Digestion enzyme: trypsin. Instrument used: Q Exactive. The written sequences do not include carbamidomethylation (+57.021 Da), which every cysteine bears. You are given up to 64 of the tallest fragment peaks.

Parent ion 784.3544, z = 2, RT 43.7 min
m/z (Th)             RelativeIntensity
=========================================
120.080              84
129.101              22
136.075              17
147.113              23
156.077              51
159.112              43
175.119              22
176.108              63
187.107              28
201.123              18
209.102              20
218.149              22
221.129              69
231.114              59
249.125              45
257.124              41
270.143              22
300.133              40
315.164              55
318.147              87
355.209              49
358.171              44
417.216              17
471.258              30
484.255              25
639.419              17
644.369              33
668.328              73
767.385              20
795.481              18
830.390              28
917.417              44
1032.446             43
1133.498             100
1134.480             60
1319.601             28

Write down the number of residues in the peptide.
Residue count: 14.

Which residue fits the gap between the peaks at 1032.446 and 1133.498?
A residue mass of 101.048, that of threonine (T), matches the observed gap of 101.052.

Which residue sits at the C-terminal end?
K, lysine.

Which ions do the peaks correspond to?
y1 +K 147.113
y2 +A 218.149
y3 +H 355.209
y4 +E 484.255
y7 +SQM 830.390
y8 +S 917.417
y9 +D 1032.446
y10 +T 1133.498
y12 +SV 1319.601
b2 +FT 249.125
y1-H2O 129.101
y2-NH3 201.123
b2-H2O 231.114
b3-H2O 318.147
b4-H2O 417.216
a2 221.129
internal SV-CO 159.112
internal SV 187.107
internal HA 209.102
imm F 120.080

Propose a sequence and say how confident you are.
FTSVTDSSQMEHAK [confident]

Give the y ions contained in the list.
y1, y2, y3, y4, y7, y8, y9, y10 and y12.

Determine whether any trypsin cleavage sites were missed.
No, none.